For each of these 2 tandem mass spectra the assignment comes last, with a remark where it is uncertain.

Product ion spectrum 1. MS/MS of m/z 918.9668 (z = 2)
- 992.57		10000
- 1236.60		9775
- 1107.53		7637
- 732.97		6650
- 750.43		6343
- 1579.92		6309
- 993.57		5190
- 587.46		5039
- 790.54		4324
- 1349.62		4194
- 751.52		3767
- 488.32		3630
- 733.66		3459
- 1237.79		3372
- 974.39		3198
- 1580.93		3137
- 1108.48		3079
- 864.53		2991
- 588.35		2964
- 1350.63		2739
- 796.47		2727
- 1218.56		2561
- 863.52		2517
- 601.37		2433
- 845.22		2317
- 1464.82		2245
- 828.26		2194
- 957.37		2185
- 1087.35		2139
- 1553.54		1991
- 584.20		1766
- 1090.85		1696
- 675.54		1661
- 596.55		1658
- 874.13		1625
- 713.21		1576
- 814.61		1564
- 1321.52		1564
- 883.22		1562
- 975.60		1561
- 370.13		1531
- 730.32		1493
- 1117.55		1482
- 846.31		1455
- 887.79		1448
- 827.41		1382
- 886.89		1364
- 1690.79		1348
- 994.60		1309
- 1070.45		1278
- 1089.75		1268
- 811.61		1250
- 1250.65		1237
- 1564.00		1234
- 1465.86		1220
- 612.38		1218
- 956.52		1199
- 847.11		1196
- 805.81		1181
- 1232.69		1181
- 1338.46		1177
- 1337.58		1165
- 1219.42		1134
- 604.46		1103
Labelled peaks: [(370.13, "y(3)-H2O"), (488.32, "b(4)"), (587.46, "y(5)"), (601.37, "b(5)"), (675.54, "y(11)^2"), (730.32, "b(6)"), (732.97, "y(12)^2"), (750.43, "y(6)"), (751.52, "y(6)+i"), (790.54, "y(13)^2"), (827.41, "b(7)-H2O"), (845.22, "b(7)"), (846.31, "b(7)+i"), (863.52, "y(7)"), (956.52, "b(8)-H2O"), (974.39, "b(8)"), (992.57, "y(8)"), (993.57, "y(8)+i"), (1087.35, "b(9)"), (1107.53, "y(9)"), (1108.48, "y(9)+i"), (1218.56, "y(10)-H2O"), (1219.42, "y(10)-H2O+i"), (1236.60, "y(10)"), (1237.79, "y(10)+i"), (1250.65, "b(10)"), (1321.52, "b(11)"), (1349.62, "y(11)"), (1350.63, "y(11)+i"), (1464.82, "y(12)"), (1465.86, "y(12)+i"), (1579.92, "y(13)"), (1580.93, "y(13)+i"), (1690.79, "b(14)")]
Candidate: [Carbamidomethyl]-SIDDLEDELYAQKLK
ID confidence: 80%

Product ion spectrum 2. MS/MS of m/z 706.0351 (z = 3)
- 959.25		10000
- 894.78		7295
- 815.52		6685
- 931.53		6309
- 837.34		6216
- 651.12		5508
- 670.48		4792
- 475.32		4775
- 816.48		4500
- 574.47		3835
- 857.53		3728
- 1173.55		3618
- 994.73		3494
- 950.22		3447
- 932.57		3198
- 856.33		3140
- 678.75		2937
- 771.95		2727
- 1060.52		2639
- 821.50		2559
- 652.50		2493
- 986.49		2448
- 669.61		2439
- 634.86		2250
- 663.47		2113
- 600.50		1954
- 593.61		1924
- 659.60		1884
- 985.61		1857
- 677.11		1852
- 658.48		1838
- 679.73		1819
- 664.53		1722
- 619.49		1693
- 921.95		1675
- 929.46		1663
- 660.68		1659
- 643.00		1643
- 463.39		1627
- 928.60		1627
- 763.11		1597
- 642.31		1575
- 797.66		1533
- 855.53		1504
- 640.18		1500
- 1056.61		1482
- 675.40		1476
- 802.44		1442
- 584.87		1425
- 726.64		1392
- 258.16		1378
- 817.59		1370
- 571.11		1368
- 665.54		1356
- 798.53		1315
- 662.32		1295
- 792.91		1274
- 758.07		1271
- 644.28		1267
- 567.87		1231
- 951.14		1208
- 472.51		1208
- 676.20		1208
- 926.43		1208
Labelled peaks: [(258.16, "y(2)-NH3"), (472.51, "b(8)^2"), (475.32, "y(4)"), (574.47, "y(5)"), (593.61, "b(10)^2"), (651.12, "b(11)^2"), (763.11, "b(13)-H2O^2"), (771.95, "b(13)^2"), (815.52, "b(7)"), (821.50, "b(14)^2"), (837.34, "y(14)^2"), (894.78, "y(15)^2"), (921.95, "b(16)^2"), (926.43, "b(8)-NH3"), (931.53, "y(8)"), (932.57, "y(8)+i"), (959.25, "y(16)^2"), (985.61, "b(17)^2 or y(17)-H2O^2"), (994.73, "y(17)^2"), (1056.61, "b(9)"), (1060.52, "y(9)"), (1173.55, "y(10)")]
Candidate: [Carbamidomethyl]-AAEDRSKQLEDELVSLQK
ID confidence: 85%

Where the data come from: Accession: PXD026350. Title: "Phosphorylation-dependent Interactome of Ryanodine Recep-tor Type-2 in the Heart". The sample comes from Mus musculus. The study maps proteins that bind the cardiac ryanodine receptor RyR2 in mouse ventricles and asks how phosphorylation at serine 2814 changes these interactions. Wild-type ventricular lysates were pulled down with anti-RyR2 antibody, IgG isotype control or beads only. Parallel anti-RyR2 pull-downs were done from wild-type, S2814A (non-phosphorylatable) and S2814D (phosphomimetic) knock-in mice. Experimental condition: material: heart ventricle lysate; treatment: no antibody (beads only). The protein sample was treated with trypsin for digestion. MS instrument: LTQ Orbitrap Discovery | fragmentation: CID. The fragment scans are low resolution (about ±0.5 m/z).